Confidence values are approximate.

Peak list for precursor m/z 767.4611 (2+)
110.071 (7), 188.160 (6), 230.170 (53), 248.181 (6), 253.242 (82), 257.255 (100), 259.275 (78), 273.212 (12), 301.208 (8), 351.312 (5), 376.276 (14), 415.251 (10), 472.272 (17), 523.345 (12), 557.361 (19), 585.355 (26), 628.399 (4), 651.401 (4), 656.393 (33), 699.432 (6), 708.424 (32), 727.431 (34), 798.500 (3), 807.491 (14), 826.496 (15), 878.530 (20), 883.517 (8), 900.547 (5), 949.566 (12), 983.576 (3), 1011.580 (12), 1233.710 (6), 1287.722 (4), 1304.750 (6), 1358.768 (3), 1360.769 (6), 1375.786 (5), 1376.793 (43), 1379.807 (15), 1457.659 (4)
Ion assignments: 376.276: y(1) +K[+229.1629] | 523.345: y(2) +F | 651.401: y(3) +Q | 708.424: y(4) +G | 807.491: y(5) +V | 878.530: y(6) +A | 949.566: y(7) +A | 1233.710: y(10) +NGL | 301.208: b(1) +[+229.1629]-A | 415.251: b(2) +N | 472.272: b(3) +G | 585.355: b(4) +L | 656.393: b(5) +A | 727.431: b(6) +A | 826.496: b(7) +V | 883.517: b(8) +G | 1011.580: b(9) +Q | 273.212: a(1) | 557.361: a(4) | 628.399: a(5) | 699.432: a(6) | 798.500: a(7) | 230.170: cleaved tag
Best match: [+229.1629]-ANGLAAVGQFK[+229.1629] 0.99
Modified residues: a TMT 6/10/11-plex tag on the N-terminus and a TMT 6/10/11-plex tag on K11
Calculated monoisotopic mass: 1532.9081 Da
Matched intensity: 50%
Cleavages seen: 10 of 10
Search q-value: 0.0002
Taxon: Mytilus galloprovincialis

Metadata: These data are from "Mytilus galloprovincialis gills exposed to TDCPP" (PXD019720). Derived from Mytilus galloprovincialis. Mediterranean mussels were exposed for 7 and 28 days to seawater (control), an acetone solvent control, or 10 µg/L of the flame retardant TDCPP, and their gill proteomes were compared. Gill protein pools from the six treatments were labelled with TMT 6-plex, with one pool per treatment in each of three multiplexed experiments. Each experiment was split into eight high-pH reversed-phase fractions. Cleavage enzyme: trypsin. Instrument for these spectra: LTQ Orbitrap Elite.